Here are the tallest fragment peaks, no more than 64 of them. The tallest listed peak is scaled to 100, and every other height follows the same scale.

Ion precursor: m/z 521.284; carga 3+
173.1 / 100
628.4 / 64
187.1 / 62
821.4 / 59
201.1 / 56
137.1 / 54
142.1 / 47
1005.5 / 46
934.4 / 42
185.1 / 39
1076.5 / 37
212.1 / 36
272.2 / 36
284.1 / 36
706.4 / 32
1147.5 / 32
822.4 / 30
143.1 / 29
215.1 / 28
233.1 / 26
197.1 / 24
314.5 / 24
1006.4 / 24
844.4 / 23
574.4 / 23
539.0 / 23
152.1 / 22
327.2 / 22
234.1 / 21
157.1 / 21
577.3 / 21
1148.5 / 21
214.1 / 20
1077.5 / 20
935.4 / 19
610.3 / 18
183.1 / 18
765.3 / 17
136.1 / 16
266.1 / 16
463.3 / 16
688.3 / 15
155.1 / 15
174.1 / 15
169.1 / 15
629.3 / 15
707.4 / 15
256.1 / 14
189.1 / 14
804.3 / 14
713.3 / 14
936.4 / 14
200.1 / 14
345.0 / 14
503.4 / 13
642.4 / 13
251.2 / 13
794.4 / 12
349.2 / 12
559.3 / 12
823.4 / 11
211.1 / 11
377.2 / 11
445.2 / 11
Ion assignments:
155.1: y1
212.1: y2
327.2: y3
463.3: y4
577.3: y5
706.4: y6
821.4: y7
934.4: y8
1005.5: y9
503.4: y9 2+
1076.5: y10
539.0: y10 2+
1147.5: y11
574.4: y11 2+
215.1: b2
628.4: b7
137.1: y1-H2O
445.2: y4-H2O
559.3: y5-H2O
688.3: y6-H2O
804.3: y7-NH3
197.1: b2-H2O
284.1: b3-H2O
610.3: b7-H2O
187.1: a2
629.3: b7 iso1
707.4: y6 iso1
822.4: y7 iso1
935.4: y8 iso1
1006.4: y9 iso1
1077.5: y10 iso1
1148.5: y11 iso1
Best candidate: LTSLAAALDENK(+8.01)DGK(+8.01)
Assignment confidence: near certain, 99%
Also possible: none in contention
Formula: C53[13C]12H112N14[15N]4O25
Explained intensity: 55%
Species: Homo sapiens
Neutral mass: 1560.830 Da

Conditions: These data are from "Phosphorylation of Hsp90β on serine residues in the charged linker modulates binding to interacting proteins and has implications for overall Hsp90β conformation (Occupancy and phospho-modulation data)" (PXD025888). This sample is of Homo sapiens origin. The instrument in this experiment was Orbitrap Fusion. Low-resolution MS/MS; allow 0.5 m/z on fragment masses.